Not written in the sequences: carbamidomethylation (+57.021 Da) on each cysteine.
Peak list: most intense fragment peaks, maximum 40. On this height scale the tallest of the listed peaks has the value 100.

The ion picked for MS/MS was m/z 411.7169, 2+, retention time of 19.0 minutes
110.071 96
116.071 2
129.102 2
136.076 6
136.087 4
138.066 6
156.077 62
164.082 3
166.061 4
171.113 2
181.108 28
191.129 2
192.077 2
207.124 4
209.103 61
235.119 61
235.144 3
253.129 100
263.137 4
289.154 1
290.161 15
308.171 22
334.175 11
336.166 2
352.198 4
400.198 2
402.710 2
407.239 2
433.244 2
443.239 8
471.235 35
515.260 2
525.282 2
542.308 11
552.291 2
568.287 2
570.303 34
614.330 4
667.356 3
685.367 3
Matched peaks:
y1	156.077
y2	253.129
y3	352.198
y4	515.260
y5	614.330
y6	685.367
b2	209.103
b3	308.171
b4	471.235
b5	570.303
b6	667.356
y1-H2O	138.066
y2-H2O	235.119
b3-H2O	290.161
b5-H2O	552.291
a2	181.108
a4	443.239
a5	542.308
p-H2O++	402.710
int AV	171.113
int VY-CO	235.144
int VY	263.137
int AVY	334.175
int AVYV	433.244
imm H	110.071
imm Y	136.076
Best candidate: HAVYVPH
Match confidence: 99%
PTMs: none; Calculated mass: 821.4184 Da; Share of listed intensity explained: 95%; Bond coverage: 6 of 6; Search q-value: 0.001; Protein match: 40s ribosomal protein s5-1 (A0A0F7SQ88); Residues: 49-55; Measured neutral mass: 821.419 Da; Cleavage: one end was not made by the enzyme; Order not shown by the fragments: none

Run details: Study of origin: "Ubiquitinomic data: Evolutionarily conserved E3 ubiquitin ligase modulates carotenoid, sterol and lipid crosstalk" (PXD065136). Sample source (organism): Phaffia rhodozyma. The sample: strain: CBS 6938; genotype: wild type; material: cells; time: 12 h culture; extract: K-ε-GG ubiquitin remnant peptide enrichment. Cleaved with trypsin. Fragment spectra were generated by HCD and measured on Q Exactive HF-X.